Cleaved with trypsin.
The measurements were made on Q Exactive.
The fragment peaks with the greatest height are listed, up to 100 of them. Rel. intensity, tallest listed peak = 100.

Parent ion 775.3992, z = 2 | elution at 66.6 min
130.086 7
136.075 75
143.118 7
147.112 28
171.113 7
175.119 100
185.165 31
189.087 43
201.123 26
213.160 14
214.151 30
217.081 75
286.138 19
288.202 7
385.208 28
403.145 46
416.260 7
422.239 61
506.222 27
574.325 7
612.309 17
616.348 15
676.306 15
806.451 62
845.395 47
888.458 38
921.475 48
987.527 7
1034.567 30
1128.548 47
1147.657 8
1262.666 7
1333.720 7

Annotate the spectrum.
147.112 = y1 +K, 422.239 = y4 +FGA, 806.451 = y7 +IRN(deam), 921.475 = y8 +D, 1034.567 = y9 +L, 574.325 = y10^2 +L, 1262.666 = y11 +D, 217.081 = b2 +SE, 403.145 = b4 +AD, 1128.548 = b10, 130.086 = y1-17, 201.123 = y2-17, 189.087 = a2

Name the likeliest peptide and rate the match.
1. SEADLLDIRN(deam)FGAK [0.99]

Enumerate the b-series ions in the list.
b2, b4 and b10.